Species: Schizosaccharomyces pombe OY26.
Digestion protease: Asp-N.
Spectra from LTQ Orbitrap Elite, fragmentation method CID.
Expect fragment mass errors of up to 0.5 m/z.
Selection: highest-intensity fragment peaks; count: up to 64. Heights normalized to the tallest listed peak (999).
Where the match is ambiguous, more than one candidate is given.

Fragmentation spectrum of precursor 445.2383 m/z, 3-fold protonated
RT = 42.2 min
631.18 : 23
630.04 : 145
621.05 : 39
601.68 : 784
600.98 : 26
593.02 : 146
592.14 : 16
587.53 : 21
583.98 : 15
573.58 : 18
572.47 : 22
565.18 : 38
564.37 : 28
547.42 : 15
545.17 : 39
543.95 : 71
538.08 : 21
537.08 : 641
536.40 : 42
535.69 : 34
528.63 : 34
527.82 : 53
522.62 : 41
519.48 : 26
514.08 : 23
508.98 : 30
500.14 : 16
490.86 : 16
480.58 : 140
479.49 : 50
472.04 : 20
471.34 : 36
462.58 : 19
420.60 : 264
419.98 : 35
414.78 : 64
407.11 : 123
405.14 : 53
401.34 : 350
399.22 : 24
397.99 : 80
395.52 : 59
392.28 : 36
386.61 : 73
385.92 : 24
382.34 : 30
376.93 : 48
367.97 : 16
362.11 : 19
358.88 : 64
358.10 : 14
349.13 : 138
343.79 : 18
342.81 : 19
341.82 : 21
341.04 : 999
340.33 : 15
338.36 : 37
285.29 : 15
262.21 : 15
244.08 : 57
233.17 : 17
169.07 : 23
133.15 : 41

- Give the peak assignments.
  m/z 133.15: y2 +GG
m/z 480.58: b7^2
m/z 537.08: b8^2 +I
m/z 601.68: b9^2 +E
m/z 401.34: b9^3
m/z 630.04: b10^2 +G
m/z 420.60: b10^3
m/z 349.13: y9-H2O^3
m/z 397.99: b6-H2O^2
m/z 407.11: b6^2 or y10^3

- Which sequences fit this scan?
  DRKFKHFIEGG
Reliability: confident

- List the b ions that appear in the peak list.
  b7, b8, b9 and b10.

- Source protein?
  Large ribosomal subunit protein uL30C (rpl701, O60143), residues 224 to 234.